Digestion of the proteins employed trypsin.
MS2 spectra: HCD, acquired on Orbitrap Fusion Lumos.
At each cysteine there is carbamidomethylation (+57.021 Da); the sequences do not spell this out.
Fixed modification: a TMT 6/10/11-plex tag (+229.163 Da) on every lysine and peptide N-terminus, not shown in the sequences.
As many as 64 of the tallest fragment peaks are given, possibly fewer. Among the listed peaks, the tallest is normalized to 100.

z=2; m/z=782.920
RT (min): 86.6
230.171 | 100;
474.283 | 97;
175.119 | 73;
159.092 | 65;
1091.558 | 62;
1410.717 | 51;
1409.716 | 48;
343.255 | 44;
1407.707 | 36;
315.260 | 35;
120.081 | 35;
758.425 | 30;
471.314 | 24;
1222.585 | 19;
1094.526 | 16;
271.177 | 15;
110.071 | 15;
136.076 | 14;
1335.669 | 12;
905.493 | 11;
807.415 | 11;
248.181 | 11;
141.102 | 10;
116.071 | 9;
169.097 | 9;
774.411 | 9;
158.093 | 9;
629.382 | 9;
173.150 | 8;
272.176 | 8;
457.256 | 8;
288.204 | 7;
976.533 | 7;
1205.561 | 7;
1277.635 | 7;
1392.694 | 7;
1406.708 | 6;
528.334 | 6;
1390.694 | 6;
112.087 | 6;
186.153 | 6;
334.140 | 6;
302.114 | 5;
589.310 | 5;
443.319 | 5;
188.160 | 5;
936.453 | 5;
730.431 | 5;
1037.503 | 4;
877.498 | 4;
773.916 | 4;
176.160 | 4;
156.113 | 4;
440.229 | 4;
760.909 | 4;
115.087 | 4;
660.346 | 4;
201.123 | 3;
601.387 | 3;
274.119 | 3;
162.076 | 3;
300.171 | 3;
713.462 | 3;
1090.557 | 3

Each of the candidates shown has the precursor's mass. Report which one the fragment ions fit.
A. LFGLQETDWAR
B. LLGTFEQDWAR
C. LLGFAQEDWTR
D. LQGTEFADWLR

LQGTEFADWLR, listed as D. b and y ions matched to peaks: 4 for A, 4 for B, 4 for C and 19 for D.

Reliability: very strong, 99%
Annotation:
ion	m/z
y1	175.119
y2	288.204
y3	474.283
y4	589.310
y5	660.346
y6	807.415
y7	936.453
y8	1037.503
y9	1094.526
y10	1222.585
b1	343.255
b2	471.314
b3	528.334
b4	629.382
b5	758.425
b6	905.493
b7	976.533
b8	1091.558
b9	1277.635
y1-NH3	158.093
y2-NH3	271.177
y3-NH3	457.256
y10-NH3	1205.561
a1	315.260
a2	443.319
a4	601.387
a5	730.431
a6	877.498
precursor-H2O^2+	773.916
precursor-NH3^2+	774.411
int. WL-CO	272.176
int. DW-CO	274.119
int. WL	300.171
int. DW	302.114
int. FAD	334.140
Imm-R-NH3	112.087
Imm-F	120.081
Imm-W	159.092
whole tag	230.171